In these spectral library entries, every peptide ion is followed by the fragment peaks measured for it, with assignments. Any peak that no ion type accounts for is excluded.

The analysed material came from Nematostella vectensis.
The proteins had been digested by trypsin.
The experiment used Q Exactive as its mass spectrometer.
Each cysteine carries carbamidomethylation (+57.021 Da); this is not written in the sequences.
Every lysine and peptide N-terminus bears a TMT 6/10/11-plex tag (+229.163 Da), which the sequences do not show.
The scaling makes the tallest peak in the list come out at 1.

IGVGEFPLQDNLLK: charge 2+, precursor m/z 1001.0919
101.071	0.025 "imm Q"
102.055	0.014 "imm E"
120.081	0.060 "imm F"
183.149	0.040 "internal PL-CO"
187.070	0.014 "internal GE"
211.143	0.035 "internal PL"
230.076	0.012 "internal DN"
230.169	1.000 "whole tag"
244.092	0.024 "internal QD"
245.128	0.010 "internal FP"
315.258	0.218 "a1"
339.201	0.059 "internal PLQ"
343.159	0.017 "internal DNL"
343.253	0.290 "b1"
358.134	0.018 "internal QDN"
372.279	0.011 "a2"
376.274	0.491 "y1"
400.274	0.275 "b2"
454.227	0.068 "internal PLQD"
471.221	0.011 "internal LQDN"
471.347	0.139 "a3"
489.358	0.205 "y2"
499.342	0.221 "b3"
556.363	0.103 "b4"
568.270	0.032 "internal PLQDN"
602.441	0.076 "y3"
657.410	0.123 "a5"
681.353	0.027 "internal PLQDNL"
685.405	0.359 "b5"
699.457	0.022 "y4-NH3"
716.484	0.263 "y4"
804.478	0.117 "a6"
831.511	0.076 "y5"
832.467	0.248 "b6"
929.527	0.024 "b7"
942.543	0.020 "y6-NH3"
959.569	0.059 "y6"
1042.610	0.049 "b8"
1072.651	0.019 "y7"
1169.704	0.183 "y8"
1285.694	0.066 "b10"
1316.772	0.041 "y9"
1399.737	0.029 "b11"
1484.821	0.012 "y11-H2O"
1502.830	0.041 "y11"
1512.825	0.016 "b12"
1658.923	0.021 "y13"
Posterior probability: 0.99

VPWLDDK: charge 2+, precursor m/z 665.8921
159.091	0.021 "imm W"
230.169	1.000 "whole tag"
256.143	0.084 "internal PW-CO"
284.138	0.121 "internal PW"
301.242	0.580 "a1"
329.237	0.583 "b1"
376.274	0.357 "y1"
397.221	0.019 "internal PWL"
426.289	0.013 "b2"
491.301	0.201 "y2"
501.774	0.050 "y6++"
512.248	0.025 "internal PWLD"
606.327	0.127 "y3"
612.369	0.025 "b3"
627.273	0.032 "internal PWLDD"
697.457	0.012 "a4"
719.410	0.159 "y4"
725.451	0.015 "b4"
840.478	0.043 "b5"
905.489	0.090 "y5"
955.504	0.035 "b6"
984.530	0.022 "y6-H2O"
1002.541	0.629 "y6"
Posterior probability: 0.99

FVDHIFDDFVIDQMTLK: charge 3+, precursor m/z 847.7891
101.071	0.039 "imm Q"
104.053	0.017 "imm M"
110.071	0.301 "imm H"
111.073	0.013 "imm H isotope"
120.080	0.148 "imm F"
185.164	0.023 "internal VI-CO"
201.122	0.013 "internal ID-CO"
213.159	0.013 "internal VI"
219.148	0.023 "internal FV-CO"
229.117	0.018 "internal ID"
230.169	0.214 "whole tag"
233.164	0.022 "internal IF-CO"
235.107	0.025 "internal FD-CO"
244.092	0.061 "internal DQ"
247.143	0.016 "internal FV"
251.149	0.012 "internal HI"
261.159	0.022 "internal IF"
263.102	0.044 "internal FD"
349.242	0.014 "a1"
357.175	0.032 "internal IDQ"
362.170	0.011 "internal DFV"
375.132	0.010 "internal DQM"
376.185	0.012 "internal IFD"
376.274	0.411 "y1"
377.237	0.046 "b1"
378.128	0.116 "internal FDD"
476.305	0.037 "b2"
477.197	0.012 "internal DDFV"
489.358	0.212 "y2"
491.211	0.027 "internal IFDD"
525.196	0.018 "internal FDDF"
572.395	0.014 "y3-H2O"
590.405	0.308 "y3"
591.332	0.338 "b3"
700.395	0.109 "a4"
703.433	0.013 "y4-H2O"
710.379	0.012 "b4-H2O"
721.444	0.152 "y4"
728.390	0.961 "b4"
813.479	0.074 "a5"
823.466	0.014 "b5-H2O"
831.492	0.030 "y5-H2O"
832.477	0.075 "y5-NH3"
841.473	0.372 "b5"
849.503	0.083 "y5"
946.519	0.012 "y6-H2O"
960.547	0.025 "a6"
964.529	0.135 "y6"
988.541	0.116 "b6"
1059.603	0.010 "y7-H2O"
1077.613	0.096 "y7"
1103.567	0.196 "b7"
1176.681	0.020 "y8"
1200.583	0.049 "b8-H2O"
1218.593	1.000 "b8"
1337.666	0.219 "a9"
1347.645	0.015 "b9-H2O"
1365.661	0.197 "b9"
1436.735	0.026 "a10"
1464.730	0.062 "b10"
1692.842	0.018 "b12"
Posterior probability: 0.99

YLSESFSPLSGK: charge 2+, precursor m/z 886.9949
102.054	0.018 "imm E"
120.081	0.057 "imm F"
136.075	0.052 "imm Y"
185.091	0.014 "internal SP"
201.123	0.012 "internal LS"
230.170	1.000 "whole tag"
376.275	0.180 "y1"
393.232	0.446 "b1"
433.296	0.204 "y2"
478.322	0.052 "a2"
502.318	0.017 "y3-H2O"
506.316	0.192 "b2"
520.328	0.213 "y3"
565.355	0.020 "a3"
593.348	0.117 "b3"
633.412	0.027 "y4"
694.394	0.051 "a4"
704.384	0.026 "b4-H2O"
722.390	0.174 "b4"
730.464	0.380 "y5"
781.427	0.026 "a5"
791.409	0.030 "b5-H2O"
799.487	0.014 "y6-H2O"
809.422	0.156 "b5"
817.495	0.159 "y6"
877.989	0.021 "prec-H2O++"
928.491	0.048 "a6"
938.479	0.041 "b6-H2O"
956.489	0.091 "b6"
964.566	0.053 "y7"
1015.524	0.031 "a7"
1025.509	0.027 "b7-H2O"
1043.523	0.153 "b7"
1051.597	0.077 "y8"
1162.630	0.012 "y9-H2O"
1180.638	0.037 "y9"
1249.663	0.012 "y10-H2O"
1253.659	0.031 "b9"
1267.670	0.077 "y10"
1340.688	0.013 "b10"
1380.758	0.056 "y11"
1397.709	0.012 "b11"
Posterior probability: 0.99